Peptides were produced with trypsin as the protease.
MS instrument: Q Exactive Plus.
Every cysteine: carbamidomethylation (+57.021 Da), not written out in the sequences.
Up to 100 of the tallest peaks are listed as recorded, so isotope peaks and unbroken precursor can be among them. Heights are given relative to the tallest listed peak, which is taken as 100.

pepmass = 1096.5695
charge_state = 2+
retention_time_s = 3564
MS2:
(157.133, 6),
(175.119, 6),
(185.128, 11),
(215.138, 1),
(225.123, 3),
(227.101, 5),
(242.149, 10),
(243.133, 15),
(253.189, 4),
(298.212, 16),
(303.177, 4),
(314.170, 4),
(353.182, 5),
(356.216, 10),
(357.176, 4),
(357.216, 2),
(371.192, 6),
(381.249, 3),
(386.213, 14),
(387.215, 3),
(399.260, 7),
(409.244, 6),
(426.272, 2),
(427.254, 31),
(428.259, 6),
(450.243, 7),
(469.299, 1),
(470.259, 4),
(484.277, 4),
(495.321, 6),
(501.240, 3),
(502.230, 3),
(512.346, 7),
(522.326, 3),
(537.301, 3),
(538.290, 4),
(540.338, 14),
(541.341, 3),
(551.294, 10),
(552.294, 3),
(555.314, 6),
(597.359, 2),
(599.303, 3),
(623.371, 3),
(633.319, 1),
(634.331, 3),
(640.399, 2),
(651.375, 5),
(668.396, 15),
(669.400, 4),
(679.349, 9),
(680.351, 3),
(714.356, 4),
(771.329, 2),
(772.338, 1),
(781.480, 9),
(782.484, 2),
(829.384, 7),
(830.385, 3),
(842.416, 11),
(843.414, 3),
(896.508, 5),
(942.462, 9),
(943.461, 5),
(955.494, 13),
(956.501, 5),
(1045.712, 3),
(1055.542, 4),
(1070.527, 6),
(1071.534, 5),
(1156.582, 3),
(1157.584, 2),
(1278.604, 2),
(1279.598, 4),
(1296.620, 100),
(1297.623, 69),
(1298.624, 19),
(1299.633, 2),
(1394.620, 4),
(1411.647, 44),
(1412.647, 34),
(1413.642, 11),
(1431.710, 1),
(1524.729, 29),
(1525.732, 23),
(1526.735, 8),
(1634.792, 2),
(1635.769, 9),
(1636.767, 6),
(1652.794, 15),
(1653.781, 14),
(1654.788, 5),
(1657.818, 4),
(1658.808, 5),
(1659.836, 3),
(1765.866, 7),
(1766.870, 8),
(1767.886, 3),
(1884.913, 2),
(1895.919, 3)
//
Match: ALLELQLDPEDLYQTFQR [high]
Chemical formula: C99H154N24O32
Calculated mass: 2191.1161 Da
Precursor error: +3.8 ppm
Bond coverage: 15 of 17
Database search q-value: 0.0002
Residues whose order the peaks leave open: A1-L2, P9-E10
Assignments: 1296.620 = y10, 1297.623 = y10 iso1, 1411.647 = y11, 1412.647 = y11 iso1, 427.254 = b4, 1524.729 = y12, 1525.732 = y12 iso1, 1298.624 = y10 iso2, 298.212 = b3, 243.133 = internal LE, 668.396 = b6, 1652.794 = y13, 540.338 = b5, 955.494 = y7, 185.128 = b2, 1413.642 = y11 iso2, 842.416 = y6, 551.294 = y4, 242.149 = internal LQ, 356.216 = internal LLE, 679.349 = y5, 781.480 = b7, 1635.769 = y13-17, 1766.870 = y14 iso1, 1526.735 = y12 iso2, 450.243 = y3, 512.346 = a5, 1765.866 = y14, 399.260 = a4, 1070.527 = y8, 1636.767 = y13-17 iso1, 157.133 = a2, 175.119 = y1, 371.192 = internal ELQ, 428.259 = b4 iso1, 409.244 = b4-18, 353.182 = internal ELQ-18, 227.101 = internal PE, 896.508 = b8, 1071.534 = y8 iso1, 651.375 = b6-17, 956.501 = y7 iso1, 669.400 = b6 iso1, 1279.598 = y10-17, 484.277 = internal LELQ, 470.259 = internal LQLD, 1394.620 = y11-17, 357.176 = internal QLD, 303.177 = y2, 552.294 = y4 iso1, 680.351 = y5 iso1, 522.326 = b5-18, 541.341 = b5 iso1, 843.414 = y6 iso1, 225.123 = internal LE-18, 1767.886 = y14 iso2, 1278.604 = y10-18, 782.484 = b7 iso1, 1299.633 = y10 iso3, 640.399 = a6, 1634.792 = y13-18, 357.216 = internal LLE iso1, 469.299 = internal LLEL, 215.138 = internal LE-28